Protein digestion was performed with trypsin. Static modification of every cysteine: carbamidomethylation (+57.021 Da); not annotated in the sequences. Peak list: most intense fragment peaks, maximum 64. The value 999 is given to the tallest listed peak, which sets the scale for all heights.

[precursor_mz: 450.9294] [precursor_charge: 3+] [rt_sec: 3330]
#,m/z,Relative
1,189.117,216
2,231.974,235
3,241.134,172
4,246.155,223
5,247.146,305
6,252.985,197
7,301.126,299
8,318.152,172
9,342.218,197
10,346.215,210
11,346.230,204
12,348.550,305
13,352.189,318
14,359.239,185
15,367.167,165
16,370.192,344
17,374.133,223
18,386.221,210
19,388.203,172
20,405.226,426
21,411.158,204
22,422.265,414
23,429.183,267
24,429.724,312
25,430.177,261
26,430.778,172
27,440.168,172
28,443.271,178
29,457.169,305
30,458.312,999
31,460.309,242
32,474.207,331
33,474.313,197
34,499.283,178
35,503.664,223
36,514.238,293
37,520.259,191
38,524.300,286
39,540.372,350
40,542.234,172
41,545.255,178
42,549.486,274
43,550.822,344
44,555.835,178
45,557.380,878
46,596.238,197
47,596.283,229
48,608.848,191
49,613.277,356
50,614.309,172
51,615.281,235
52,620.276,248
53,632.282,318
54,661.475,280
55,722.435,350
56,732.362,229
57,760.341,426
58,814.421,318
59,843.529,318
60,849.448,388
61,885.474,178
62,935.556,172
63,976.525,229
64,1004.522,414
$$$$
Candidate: QNFTRFVVLAR (very high)
Calculated mass: 1349.7568 Da; Mass error: +7.1 ppm; Bonds covered: 5 of 10; Neutral mass: 1349.766 Da; Residues whose order the peaks leave open: Q1-T4, R5-F6, A10-R11
Fragment annotation: {"y2": 246.155, "y3-NH3": 342.218, "FVV internal": 346.215, "y3": 359.239, "FTR internal": 405.226, "y7-NH3 2+": 422.265, "y7 2+": 430.778, "y4": 458.312, "b4-NH3": 474.207, "y5": 557.380, "y7-NH3": 843.529}